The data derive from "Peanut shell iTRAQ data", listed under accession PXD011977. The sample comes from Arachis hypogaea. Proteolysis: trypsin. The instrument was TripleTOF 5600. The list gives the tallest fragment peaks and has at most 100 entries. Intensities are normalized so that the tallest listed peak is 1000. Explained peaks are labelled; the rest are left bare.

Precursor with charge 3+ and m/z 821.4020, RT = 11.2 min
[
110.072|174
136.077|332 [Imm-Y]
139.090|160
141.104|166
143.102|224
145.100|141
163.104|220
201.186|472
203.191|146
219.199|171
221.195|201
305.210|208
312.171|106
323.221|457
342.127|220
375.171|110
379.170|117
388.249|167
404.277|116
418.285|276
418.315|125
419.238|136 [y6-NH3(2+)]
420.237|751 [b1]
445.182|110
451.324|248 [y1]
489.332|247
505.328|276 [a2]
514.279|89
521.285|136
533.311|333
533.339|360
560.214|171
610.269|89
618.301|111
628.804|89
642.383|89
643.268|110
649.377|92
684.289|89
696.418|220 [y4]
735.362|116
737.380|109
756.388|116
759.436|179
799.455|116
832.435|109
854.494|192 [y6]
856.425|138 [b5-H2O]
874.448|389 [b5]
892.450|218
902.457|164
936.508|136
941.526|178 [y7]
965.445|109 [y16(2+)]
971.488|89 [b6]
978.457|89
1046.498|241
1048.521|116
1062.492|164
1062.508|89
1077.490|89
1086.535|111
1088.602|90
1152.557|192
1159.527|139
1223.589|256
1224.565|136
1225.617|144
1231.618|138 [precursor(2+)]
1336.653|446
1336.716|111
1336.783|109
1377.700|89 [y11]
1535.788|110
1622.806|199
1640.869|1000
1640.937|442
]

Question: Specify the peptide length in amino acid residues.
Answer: Length: 18 residues.

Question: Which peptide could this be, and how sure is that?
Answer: (+304.21)-DIPEDPNYSDASGTGTSK(+304.21) (99%)

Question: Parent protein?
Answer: DDHD domain-containing protein (Ahy_B03g067318, A0A445A6Q4), residues 862 to 879 (shared; other genes: 1).

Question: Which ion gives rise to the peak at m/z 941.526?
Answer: For m/z 941.526, the assignment is y7: the last 7 residues (SGTGTSK), charge 1+.